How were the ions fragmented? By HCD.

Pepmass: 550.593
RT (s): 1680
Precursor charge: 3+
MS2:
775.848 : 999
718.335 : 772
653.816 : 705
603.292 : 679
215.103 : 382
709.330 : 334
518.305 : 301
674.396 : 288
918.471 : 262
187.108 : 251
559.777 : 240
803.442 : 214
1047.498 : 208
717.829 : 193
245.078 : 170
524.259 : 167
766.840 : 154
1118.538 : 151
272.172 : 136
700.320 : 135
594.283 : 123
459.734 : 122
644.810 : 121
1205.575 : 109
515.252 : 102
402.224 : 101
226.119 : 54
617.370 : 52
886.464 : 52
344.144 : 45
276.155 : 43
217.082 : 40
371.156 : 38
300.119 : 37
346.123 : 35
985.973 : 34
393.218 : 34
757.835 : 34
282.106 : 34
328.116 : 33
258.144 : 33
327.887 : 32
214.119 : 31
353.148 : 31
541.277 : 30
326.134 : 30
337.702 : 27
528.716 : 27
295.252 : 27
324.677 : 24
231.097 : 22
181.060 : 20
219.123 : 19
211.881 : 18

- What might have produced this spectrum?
  VDETSAEDEGVSQRK
Posterior probability: 0.99

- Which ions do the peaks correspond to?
  187.108 a2+, 215.103 b2+, 217.082 internal DE-CO, 231.097 internal ET, 245.078 internal DE, 326.134 b3-H2O+, 328.116 internal DET-H2O, 337.702 y6++, 344.144 b3+, 346.123 internal DET, 393.218 y7-H2O++, 402.224 y7++, 459.734 y8++, 515.252 y9-H2O++, 518.305 y4+, 524.259 y9++, 559.777 y10++, 594.283 y11-H2O++, 603.292 y11++, 617.370 y5+, 644.810 y12-H2O++, 653.816 y12++, 674.396 y6+, 709.330 y13-H2O++, 718.335 y13++, 766.840 y14-H2O++, 775.848 y14++, 803.442 y7+, 918.471 y8+, 1047.498 y9+, 1118.538 y10+, 1205.575 y11+

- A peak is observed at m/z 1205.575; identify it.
  What appears at m/z 1205.575 is y11+, namely the last 11 residues (SAEDEGVSQRK), charge 1+.

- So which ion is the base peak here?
  The peak at m/z 775.848 comes from y14++, that is, the last 14 residues (DETSAEDEGVSQRK), charge 2+.